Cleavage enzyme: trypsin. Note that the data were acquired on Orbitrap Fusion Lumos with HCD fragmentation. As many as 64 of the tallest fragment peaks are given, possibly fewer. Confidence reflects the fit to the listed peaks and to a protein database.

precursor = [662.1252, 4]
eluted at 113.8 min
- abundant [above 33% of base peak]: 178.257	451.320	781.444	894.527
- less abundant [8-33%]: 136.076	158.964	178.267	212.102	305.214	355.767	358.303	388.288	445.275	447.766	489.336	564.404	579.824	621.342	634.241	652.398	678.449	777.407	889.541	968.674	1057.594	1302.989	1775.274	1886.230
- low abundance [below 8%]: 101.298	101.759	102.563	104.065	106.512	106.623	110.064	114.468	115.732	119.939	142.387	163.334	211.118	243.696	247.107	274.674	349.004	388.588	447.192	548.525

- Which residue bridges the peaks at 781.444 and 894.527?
  Peak-to-peak difference 113.083; matches leucine or isoleucine (L/I), residue mass 113.084.

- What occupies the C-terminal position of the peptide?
  Lysine, i.e. K.

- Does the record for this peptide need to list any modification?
  Yes, the peptide is modified: a TMTpro tag on the N-terminus and a TMTpro tag on K18.

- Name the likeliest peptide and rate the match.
  #1 [TMTpro]-LAYELYTEALGIDPNNIK[TMTpro] (99%)

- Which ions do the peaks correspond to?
  451.320 -> y1; 781.444 -> b4; 894.527 -> b5; 136.076 -> imm Y; 564.404 -> y2; 489.336 -> b2; 889.541 -> y5; 652.398 -> b3; 305.214 -> whole tag; 212.102 -> int. PN; 678.449 -> y3; 1057.594 -> b6; 445.275 -> y5++

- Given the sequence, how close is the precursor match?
  Calculated m/z: 662.1225; error: +4.1 ppm.

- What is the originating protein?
  DnaJ homolog subfamily C member 7 (Dnajc7, Q9QYI3), residues 274 to 291.

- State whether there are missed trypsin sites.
  None present.